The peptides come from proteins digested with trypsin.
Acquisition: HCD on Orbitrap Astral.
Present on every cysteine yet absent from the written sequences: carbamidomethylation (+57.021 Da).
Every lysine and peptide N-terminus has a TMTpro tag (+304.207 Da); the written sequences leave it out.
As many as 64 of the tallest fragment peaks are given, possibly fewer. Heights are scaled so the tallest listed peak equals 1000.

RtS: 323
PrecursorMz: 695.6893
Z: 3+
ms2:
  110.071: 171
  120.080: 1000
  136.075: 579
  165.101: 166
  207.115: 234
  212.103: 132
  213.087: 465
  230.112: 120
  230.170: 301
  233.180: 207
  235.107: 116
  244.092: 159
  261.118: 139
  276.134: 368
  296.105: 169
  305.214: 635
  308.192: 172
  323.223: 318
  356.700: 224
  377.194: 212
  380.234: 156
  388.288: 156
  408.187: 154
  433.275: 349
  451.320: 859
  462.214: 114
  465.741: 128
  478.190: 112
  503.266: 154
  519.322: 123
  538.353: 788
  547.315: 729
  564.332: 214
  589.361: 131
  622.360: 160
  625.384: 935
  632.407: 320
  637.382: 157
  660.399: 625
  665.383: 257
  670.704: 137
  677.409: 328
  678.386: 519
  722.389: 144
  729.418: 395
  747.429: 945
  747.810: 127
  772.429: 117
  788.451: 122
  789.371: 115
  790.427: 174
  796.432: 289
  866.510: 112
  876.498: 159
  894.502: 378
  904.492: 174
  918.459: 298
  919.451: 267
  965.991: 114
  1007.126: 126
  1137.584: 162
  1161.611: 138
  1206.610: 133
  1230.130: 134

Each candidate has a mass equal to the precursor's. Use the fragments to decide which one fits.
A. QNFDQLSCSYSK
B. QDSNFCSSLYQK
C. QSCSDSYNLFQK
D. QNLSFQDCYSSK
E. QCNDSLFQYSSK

It's D: QNLSFQDCYSSK.

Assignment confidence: near certain
Interpreted peaks:
120.080 → imm(F)
136.075 → imm(Y)
207.115 → int. SF-CO
235.107 → int. SF
244.092 → int. QD
276.134 → int. FQ
305.214 → intact tag
433.275 → b1+
451.320 → y1+
465.741 → y5-H2O++
478.190 → int. SFQD
519.322 → a2+
538.353 → y2+
547.315 → b2+
625.384 → y3+
632.407 → a3+
660.399 → b3+
729.418 → b4-H2O+
747.429 → b4+
788.451 → y4+
866.510 → a5+
876.498 → b5-H2O+
894.502 → b5+
1137.584 → b7+